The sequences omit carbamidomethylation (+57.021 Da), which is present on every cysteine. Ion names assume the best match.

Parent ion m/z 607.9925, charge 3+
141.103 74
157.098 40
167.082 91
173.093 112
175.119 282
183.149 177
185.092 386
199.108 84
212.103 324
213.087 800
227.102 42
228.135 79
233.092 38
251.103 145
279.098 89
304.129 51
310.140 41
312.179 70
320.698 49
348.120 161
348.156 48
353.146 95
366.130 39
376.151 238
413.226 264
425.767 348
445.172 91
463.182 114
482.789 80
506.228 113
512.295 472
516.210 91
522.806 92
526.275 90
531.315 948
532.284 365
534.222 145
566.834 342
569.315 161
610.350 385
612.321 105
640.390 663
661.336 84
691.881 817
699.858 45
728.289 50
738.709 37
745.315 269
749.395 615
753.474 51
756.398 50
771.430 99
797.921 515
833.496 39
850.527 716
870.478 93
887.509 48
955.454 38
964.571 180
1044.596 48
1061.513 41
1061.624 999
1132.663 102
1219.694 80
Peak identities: [(175.119, "y1"), (185.092, "internal-PD-28"), (212.103, "internal-PN"), (213.087, "internal-PD"), (228.135, "b3"), (233.092, "internal-YS-18"), (251.103, "internal-YS"), (279.098, "internal-DY"), (312.179, "y2"), (320.698, "y5^2"), (348.120, "internal-DYS-18"), (366.130, "internal-DYS"), (376.151, "internal-PDY"), (413.226, "y3"), (425.767, "y7^2"), (463.182, "internal-PDYS"), (482.789, "y8^2"), (512.295, "y4"), (522.806, "y9-17^2"), (531.315, "y9^2"), (532.284, "y14^3"), (534.222, "internal-PDYSA"), (566.834, "y10^2"), (610.350, "y11^2"), (640.390, "y5"), (691.881, "y12^2"), (749.395, "y13^2"), (753.474, "y6"), (797.921, "y14^2"), (833.496, "y7-17"), (850.527, "y7"), (964.571, "y8"), (1044.596, "y9-17"), (1061.624, "y9"), (1132.663, "y10"), (1219.694, "y11")]
Interpretation: GGLPDYSAPNPIKVTHR
Est. probability: 0.99
Alternatives: -
Modified residues: none; Elemental formula: C81H128N24O24; Calculated monoisotopic mass: 1820.9533 Da; Precursor mass error: +1.3 ppm; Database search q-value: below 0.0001; Protein: Extracellular sulfatase Sulf-2 (Sulf2, Q8CFG0); Taxon: Mus musculus; Stretches of unproven order: G1-L3

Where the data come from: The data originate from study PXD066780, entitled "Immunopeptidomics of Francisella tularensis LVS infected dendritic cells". The peptides were analyzed without enzymatic digestion. The data come from Q Exactive.